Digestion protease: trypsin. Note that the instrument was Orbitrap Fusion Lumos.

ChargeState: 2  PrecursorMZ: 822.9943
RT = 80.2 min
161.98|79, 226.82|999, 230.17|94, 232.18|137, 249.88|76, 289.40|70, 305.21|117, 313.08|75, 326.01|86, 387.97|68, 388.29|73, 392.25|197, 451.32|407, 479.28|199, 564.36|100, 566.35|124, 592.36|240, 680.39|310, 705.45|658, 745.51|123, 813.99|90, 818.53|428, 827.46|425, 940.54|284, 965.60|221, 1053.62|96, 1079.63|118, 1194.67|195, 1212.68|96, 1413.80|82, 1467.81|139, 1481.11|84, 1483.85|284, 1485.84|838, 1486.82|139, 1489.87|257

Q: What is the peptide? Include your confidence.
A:
1. [TMTpro]-SSLLLFNDK[TMTpro] - 0.99

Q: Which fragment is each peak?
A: 305.21 [whole tag]; 392.25 [b(1)]; 451.32 [y(1)]; 479.28 [b(2)]; 564.36 [a(3)]; 566.35 [y(2)]; 592.36 [b(3)]; 680.39 [y(3)]; 705.45 [b(4)]; 813.99 [parent-H2O 2+]; 818.53 [b(5)]; 827.46 [y(4)]; 940.54 [y(5)]; 965.60 [b(6)]; 1053.62 [y(6)]; 1079.63 [b(7)]; 1194.67 [b(8)]

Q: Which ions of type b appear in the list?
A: b1, b2, b3, b4, b5, b6, b7 and b8.

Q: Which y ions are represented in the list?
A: y1, y2, y3, y4, y5 and y6.

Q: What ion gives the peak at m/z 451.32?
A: Peak m/z 451.32 -> y(1): the last residue (K), charge 1+.